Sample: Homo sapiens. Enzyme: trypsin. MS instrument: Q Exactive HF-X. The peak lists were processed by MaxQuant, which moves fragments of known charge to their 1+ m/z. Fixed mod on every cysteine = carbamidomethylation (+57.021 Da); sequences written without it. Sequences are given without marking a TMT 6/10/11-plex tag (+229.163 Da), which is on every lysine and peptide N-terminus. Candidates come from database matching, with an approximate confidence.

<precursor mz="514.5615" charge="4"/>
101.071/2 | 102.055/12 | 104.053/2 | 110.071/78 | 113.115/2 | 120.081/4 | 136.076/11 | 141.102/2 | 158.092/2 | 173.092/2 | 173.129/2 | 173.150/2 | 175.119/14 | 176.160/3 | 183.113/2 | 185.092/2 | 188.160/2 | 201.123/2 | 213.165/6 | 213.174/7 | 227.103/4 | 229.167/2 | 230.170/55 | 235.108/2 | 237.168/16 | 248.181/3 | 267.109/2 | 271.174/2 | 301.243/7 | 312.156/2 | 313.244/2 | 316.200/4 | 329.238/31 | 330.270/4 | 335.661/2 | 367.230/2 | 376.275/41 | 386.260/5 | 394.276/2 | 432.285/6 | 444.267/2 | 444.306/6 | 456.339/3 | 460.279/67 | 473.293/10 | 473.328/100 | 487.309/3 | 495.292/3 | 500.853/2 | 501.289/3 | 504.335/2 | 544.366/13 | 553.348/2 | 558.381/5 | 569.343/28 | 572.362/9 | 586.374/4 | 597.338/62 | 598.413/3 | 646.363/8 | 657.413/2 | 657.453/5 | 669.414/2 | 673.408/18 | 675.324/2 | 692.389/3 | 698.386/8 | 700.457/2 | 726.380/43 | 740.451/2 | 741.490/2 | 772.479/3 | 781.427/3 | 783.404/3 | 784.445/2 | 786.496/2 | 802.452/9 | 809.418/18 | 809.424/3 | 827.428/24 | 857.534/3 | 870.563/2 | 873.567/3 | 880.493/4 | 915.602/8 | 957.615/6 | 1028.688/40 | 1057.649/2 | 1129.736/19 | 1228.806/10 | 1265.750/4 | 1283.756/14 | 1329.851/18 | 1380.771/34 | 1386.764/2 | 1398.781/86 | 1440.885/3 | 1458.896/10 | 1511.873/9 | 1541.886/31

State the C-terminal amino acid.
Lysine, symbol K.

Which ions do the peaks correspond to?
mz,ion
376.275,y1 +K
473.328,y2 +P
237.168,y2^2+
544.366,y3 +A
657.453,y4 +L
772.479,y5 +D
1129.736,y6 +K
1228.806,y7 +V
1329.851,y8 +T
1458.896,y9 +E
329.238,b1 +V
460.279,b2 +M
597.338,b3 +H
726.380,b4 +E
827.428,b5 +T
1283.756,b7 +VK
1398.781,b8 +D
1511.873,b9 +L
1440.885,y9-H2O
809.418,b5-H2O
1265.750,b7-H2O
1380.771,b8-H2O
301.243,a1
432.285,a2
569.343,a3
698.386,a4
173.129,TV-CO internal
183.113,TV-H2O internal
201.123,TV internal
267.109,HE internal
473.293,KD internal
558.381,TVK internal
572.362,VKD internal
586.374,KDL internal
657.413,KDLA internal
673.408,TVKD internal
102.055,immonium E
104.053,immonium M
110.071,immonium H
230.170,cleaved tag

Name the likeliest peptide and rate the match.
#1 VMHETVKDLAPK	99%

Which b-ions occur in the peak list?
b1, b2, b3, b4, b5, b7, b8 and b9.